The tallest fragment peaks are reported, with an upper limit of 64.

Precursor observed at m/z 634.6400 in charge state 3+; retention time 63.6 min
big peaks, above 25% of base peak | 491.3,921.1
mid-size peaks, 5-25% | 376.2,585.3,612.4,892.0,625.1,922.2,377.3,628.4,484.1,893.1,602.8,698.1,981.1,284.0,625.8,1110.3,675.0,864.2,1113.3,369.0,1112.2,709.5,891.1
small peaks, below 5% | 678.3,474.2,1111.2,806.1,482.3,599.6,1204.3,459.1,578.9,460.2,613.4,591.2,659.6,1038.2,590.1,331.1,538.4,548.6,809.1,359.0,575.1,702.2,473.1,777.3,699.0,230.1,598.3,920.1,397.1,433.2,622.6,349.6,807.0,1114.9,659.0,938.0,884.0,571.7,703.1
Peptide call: (+229.16)-IMTC(+57.02)ADPGEITN(+0.98)GHR (confidence 98%)
Modified residues: a TMT 6/10/11-plex tag on the N-terminus, carbamidomethylation on C4 and deamidation on N12; Formula: C75[13C]4H129N22[15N]O27S2; Precursor error: +0.4 ppm; Matched intensity: 51%; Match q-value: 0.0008; From protein: Seizure 6-like protein 2 (Sez6l2, Q4V9Z5); Observed mass: 1900.898 Da; Residues the ladder does not order: I1-M2, C4-A5, P7-E9, G13-H14
Assigned peaks: 369.0 y3+, 474.2 b2+, 484.1 y4+, 491.3 y9++, 548.6 y10++, 575.1 b3+, 585.3 y5+, 602.8 b9++, 628.4 parent-H2O+++, 698.1 y6+, 699.0 y6+ M+1, 806.1 b5+, 807.0 b5+ M+1, 864.2 b14++, 921.1 b6+, 922.2 b6+ M+1, 981.1 y9+, 1204.3 b9+

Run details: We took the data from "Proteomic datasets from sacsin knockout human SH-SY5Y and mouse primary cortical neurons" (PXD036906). Sample source (organism): Mus musculus. Proteolysis: trypsin. Fragmentation type: CID. Fragment masses are of low resolution, good to about 0.5 m/z.